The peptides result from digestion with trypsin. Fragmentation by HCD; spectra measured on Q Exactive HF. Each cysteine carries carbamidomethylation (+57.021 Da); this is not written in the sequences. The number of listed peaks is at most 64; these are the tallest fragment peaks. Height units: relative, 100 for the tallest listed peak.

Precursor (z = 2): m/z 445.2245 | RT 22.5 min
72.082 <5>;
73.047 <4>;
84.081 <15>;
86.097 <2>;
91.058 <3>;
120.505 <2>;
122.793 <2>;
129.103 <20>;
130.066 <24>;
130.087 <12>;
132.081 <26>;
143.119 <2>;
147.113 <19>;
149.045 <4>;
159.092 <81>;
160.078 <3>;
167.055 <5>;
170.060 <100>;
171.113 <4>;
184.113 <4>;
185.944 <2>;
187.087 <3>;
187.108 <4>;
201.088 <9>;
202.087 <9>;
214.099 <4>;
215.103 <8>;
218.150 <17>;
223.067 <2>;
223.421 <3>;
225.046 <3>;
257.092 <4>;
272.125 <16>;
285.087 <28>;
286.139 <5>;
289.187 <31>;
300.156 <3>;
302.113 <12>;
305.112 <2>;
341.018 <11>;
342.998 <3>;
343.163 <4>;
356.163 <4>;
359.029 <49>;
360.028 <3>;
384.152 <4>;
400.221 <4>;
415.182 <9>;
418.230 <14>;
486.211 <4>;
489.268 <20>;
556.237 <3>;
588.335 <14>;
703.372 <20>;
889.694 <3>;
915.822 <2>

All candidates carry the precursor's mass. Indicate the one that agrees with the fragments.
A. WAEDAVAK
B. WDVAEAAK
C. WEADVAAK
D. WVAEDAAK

Chosen: B (WDVAEAAK). In terms of matched b and y ions, the counts are 3 for A, 7 for B, 4 for C and 4 for D.

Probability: 99%
Annotation:
| m/z | ion |
|---|---|
| 72.082 | Imm-V |
| 84.081 | Imm-K-NH3 |
| 129.103 | y1-H2O |
| 130.087 | y1-NH3 |
| 147.113 | y1 |
| 159.092 | Imm-W |
| 218.150 | y2 |
| 272.125 | internal AEA |
| 286.139 | internal DVA |
| 289.187 | y3 |
| 300.156 | internal VAE |
| 302.113 | b2 |
| 343.163 | internal AEAA |
| 400.221 | y4-H2O |
| 415.182 | internal DVAE |
| 418.230 | y4 |
| 489.268 | y5 |
| 588.335 | y6 |